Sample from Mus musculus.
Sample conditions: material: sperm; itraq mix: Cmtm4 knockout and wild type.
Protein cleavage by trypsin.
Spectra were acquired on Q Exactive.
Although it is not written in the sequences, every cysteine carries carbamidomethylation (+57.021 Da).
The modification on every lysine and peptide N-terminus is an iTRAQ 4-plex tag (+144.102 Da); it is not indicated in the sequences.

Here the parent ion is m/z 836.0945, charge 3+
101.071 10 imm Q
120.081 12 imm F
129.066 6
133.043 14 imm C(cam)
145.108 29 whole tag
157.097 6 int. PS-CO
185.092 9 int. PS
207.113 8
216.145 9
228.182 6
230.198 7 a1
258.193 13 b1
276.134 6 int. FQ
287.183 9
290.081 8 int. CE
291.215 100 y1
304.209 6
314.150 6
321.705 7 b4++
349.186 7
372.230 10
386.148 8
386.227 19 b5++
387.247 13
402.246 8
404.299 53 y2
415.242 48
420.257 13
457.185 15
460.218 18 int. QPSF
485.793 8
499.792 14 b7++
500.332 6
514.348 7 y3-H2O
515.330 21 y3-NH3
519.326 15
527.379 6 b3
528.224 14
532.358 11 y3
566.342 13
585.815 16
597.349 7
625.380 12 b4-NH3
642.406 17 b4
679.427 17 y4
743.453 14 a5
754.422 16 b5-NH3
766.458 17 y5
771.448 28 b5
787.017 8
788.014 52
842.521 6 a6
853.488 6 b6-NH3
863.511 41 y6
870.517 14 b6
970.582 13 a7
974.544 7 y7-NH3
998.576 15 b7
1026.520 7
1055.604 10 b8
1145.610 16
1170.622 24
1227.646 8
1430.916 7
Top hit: LLRDEVQGNGCEQPSFQIK (90%)
Modifications: only the fixed ones
Formula: C102[13C]6H176N30[15N]2O34S
Error: -10.9 ppm
Bond coverage: 13 of 18
Taxon: Mus musculus
Observed mass: 2505.262 Da
Order not shown by the fragments: L2-R3, N9-Q13